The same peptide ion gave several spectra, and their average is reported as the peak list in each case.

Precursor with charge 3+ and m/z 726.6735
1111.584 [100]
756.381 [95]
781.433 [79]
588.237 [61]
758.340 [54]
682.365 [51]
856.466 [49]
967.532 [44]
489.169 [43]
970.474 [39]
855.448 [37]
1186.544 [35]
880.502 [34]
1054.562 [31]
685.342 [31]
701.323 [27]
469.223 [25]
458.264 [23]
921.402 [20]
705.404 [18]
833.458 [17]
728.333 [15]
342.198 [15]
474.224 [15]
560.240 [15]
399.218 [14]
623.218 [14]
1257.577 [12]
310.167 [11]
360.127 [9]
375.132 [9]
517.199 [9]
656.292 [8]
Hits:
1) AC[Carbamidomethyl]QEVIGYADTDVAEFVYK (firm, 99%)
Modified residues: carbamidomethylation on C2 | Intensity explained: 50% | Bond coverage: 12 of 18
Ion assignments:
310.167,y2
685.342,y5
756.381,y6
855.448,y7
970.474,y8
1186.544,y10
1257.577,y11
360.127,b3
489.169,b4
588.237,b5
701.323,b6
758.340,b7
921.402,b8
560.240,a5
342.198,int. EVI
399.218,int. EVIG
517.199,int. C[Carbamidomethyl]QEV

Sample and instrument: The specimen is from Zea mays. The fragmentation method was CID.